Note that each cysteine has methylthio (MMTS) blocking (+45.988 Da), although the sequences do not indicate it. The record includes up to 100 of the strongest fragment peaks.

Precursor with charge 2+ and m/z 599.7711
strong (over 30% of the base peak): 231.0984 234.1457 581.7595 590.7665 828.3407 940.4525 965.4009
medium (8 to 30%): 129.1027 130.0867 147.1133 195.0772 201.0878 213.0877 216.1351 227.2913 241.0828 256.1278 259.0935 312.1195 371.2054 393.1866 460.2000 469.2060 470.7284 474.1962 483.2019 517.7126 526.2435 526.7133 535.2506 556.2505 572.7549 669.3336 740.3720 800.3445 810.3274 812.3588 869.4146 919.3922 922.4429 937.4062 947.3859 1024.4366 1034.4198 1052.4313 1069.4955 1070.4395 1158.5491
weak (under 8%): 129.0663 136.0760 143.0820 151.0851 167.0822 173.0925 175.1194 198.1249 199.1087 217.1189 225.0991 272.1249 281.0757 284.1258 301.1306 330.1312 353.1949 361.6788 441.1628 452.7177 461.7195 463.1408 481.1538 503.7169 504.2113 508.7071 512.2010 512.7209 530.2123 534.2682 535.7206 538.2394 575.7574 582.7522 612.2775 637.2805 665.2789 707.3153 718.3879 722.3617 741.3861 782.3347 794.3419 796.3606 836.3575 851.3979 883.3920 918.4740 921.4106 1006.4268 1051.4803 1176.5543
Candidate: EEAEALYHSK plus a sodium ion in place of a proton (+21.982 Da), site not determined (highly likely, 90%)
Neutral mass: 1197.528 Da
Marked peaks: y1 (147.1133), y2 (234.1457), y3 (371.2054), y4 (534.2682), y6 (718.3879), y7 (869.4146), y8 (940.4525), y8(2+) (470.7284), y9 (1069.4955), y9(2+) (535.2506), b2 (259.0935), b3 (330.1312), b4 (481.1538), b6 (665.2789), b7 (828.3407), b8 (965.4009), b8(2+) (483.2019), b9 (1052.4313), y1-18 (129.1027), y1-17 (130.0867), y2-18 (216.1351), y2-17 (217.1189), y3-18 (353.1949), y7-18 (851.3979), y8-18 (922.4429), y8-18(2+) (461.7195), y9-18 (1051.4803), y9-18(2+) (526.2435), b2-18 (241.0828), b3-18 (312.1195), b4-18 (463.1408), b7-18 (810.3274), b8-18 (947.3859), b8-18(2+) (474.1962), b9-18 (1034.4198), b9-18(2+) (517.7126), a2 (231.0984), a6 (637.2805), a7 (800.3445), a8 (937.4062), a9 (1024.4366), prec-18(2+) (590.7665), int(EA-28) (173.0925), int(EA) (201.0878), int(HS) (225.0991), int(YH) (301.1306), imm(Y) (136.0760)

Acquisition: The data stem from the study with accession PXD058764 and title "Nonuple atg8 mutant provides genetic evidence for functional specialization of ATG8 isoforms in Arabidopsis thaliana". Organism of origin: Arabidopsis thaliana. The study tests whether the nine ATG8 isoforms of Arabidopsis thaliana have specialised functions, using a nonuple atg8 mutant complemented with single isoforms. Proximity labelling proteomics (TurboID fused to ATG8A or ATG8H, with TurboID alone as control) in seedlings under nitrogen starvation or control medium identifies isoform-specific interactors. Sample details: strain: Col-0; material: seedlings, 7-day-old; extract: streptavidin pull-down of biotinylated proteins, on-bead trypsin digest. The digesting enzyme was trypsin. Acquisition: HCD on Orbitrap Exploris 480.